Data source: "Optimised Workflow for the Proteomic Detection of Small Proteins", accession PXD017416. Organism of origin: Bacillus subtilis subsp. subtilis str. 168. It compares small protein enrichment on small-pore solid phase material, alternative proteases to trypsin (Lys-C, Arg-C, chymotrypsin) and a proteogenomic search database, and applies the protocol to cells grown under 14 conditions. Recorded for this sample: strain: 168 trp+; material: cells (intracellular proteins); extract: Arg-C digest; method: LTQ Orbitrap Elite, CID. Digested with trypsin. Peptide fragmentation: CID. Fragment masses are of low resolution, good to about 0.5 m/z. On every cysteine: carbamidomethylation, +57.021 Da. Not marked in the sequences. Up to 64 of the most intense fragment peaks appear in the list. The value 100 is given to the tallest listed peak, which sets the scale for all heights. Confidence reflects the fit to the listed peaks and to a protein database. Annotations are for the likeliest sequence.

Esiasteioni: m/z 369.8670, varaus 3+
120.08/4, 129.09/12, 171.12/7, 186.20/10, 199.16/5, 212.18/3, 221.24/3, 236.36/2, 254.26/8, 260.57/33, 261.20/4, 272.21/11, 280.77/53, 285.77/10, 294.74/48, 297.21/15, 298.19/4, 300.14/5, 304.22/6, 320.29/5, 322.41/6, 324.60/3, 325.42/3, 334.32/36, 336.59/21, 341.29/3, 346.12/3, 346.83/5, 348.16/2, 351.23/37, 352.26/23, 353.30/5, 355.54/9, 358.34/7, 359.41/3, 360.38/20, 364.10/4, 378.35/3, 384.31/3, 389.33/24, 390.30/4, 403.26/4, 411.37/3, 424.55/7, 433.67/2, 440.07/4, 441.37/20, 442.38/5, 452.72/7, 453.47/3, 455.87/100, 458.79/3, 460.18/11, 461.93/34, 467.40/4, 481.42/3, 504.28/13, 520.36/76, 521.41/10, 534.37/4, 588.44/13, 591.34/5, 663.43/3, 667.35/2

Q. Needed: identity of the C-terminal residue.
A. It is lysine (K).

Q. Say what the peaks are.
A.
ion	m/z
y3	389.33
y4	520.36
y5	667.35
y5++	334.32
y8++	461.93
b2	186.20
b4	384.31
b5	441.37
b5++	221.24
b6	588.44
b6++	294.74
b7++	360.38
b9++	481.42
b6-H2O++	285.77
y9+++ or b7-H2O++	351.23
F immonium	120.08
y3 isotope	390.30
b5 isotope	442.38
y4 isotope	521.41

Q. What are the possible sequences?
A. GKPTGFMEIK
Estimated confidence: 0.99
Could also be: -